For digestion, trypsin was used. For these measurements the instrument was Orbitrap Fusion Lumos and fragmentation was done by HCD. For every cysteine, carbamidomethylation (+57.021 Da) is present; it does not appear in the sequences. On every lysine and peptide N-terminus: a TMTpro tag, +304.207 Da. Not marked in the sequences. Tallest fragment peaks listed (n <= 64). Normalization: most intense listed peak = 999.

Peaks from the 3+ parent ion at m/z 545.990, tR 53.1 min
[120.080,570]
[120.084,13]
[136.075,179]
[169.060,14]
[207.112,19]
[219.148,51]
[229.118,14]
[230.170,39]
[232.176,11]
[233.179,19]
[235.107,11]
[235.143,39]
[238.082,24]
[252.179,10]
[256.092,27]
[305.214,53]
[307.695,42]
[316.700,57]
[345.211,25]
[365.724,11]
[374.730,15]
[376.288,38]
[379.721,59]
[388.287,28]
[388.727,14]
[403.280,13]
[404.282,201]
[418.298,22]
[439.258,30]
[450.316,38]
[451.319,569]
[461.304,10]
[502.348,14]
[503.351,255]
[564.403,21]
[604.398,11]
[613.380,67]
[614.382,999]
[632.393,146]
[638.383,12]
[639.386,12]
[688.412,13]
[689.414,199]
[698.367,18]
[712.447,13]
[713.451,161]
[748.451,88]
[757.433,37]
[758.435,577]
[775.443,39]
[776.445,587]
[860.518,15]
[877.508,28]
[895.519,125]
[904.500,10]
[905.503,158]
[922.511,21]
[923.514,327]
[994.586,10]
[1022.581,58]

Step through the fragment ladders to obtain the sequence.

The precursor has m/z 545.990 and charge 3+, which gives a neutral mass of 1634.948 Da.

We read the y series from the C-terminus, starting from water plus a proton (19.018):
y1 451.319: +432.301 = K(+304.21)
y2 614.382: +163.063 = Y
y3 713.451: +99.069 = V
y4 860.518: +147.067 = F
The gap from the last y ion to the whole peptide (MH+) is 775.44, which corresponds to a gap that this step does not resolve

The b ions, taken from the N-terminus, build up from a proton (1.007):
b1 404.282: +403.275 = V with the terminal +304.21
b2 503.351: +99.069 = V
b3 632.393: +129.042 = E
b4 689.414: +57.021 = G
b5 776.445: +87.031 = S
b6 923.514: +147.069 = F
b7 1022.581: +99.067 = V
Remaining mass between the last b ion and MH+ - H2O: 595.36 = maybe K(+304.21) + Y; order not shown

Answer: the peptide is VVEGSFVYK, with calculated mass 1634.953 Da.

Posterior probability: 99%
Ions assigned: 451.319 (y1); 614.382 (y2); 307.695 (y2++); 713.451 (y3); 860.518 (y4); 404.282 (b1); 503.351 (b2); 632.393 (b3); 689.414 (b4); 776.445 (b5); 923.514 (b6); 1022.581 (b7); 758.435 (b5-H2O); 905.503 (b6-H2O); 376.288 (a1); 604.398 (a3); 748.451 (a5); 895.519 (a6); 994.586 (a7); 207.112 (int SF-CO); 229.118 (int VE); 235.107 (int SF); 120.080 (imm(F)); 136.075 (imm(Y)); 305.214 (whole tag)